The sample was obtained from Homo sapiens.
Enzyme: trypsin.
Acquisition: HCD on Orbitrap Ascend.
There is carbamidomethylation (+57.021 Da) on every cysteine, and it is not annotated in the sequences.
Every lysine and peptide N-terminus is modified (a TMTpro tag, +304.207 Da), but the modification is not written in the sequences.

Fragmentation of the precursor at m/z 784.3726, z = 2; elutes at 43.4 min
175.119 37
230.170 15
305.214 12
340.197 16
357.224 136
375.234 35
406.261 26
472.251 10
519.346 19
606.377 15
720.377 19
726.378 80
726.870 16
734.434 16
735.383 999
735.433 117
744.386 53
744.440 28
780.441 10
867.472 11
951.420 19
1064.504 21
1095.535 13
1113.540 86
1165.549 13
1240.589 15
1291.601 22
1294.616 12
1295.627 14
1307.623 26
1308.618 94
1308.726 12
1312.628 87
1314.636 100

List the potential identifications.
1. TLSSSSMDLS(+79.97)R, very strong, 99%

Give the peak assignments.
175.119 (y1); 406.261 (b1); 519.346 (b2); 606.377 (b3); 780.441 (b5); 867.472 (b6); 1113.540 (b8); 357.224 (y3-H3PO4); 472.251 (y4-H3PO4); 951.420 (y9-H3PO4); 1064.504 (y10-H3PO4); 1095.535 (b8-H2O); 735.383 (p-H3PO4++); 305.214 (cleaved tag)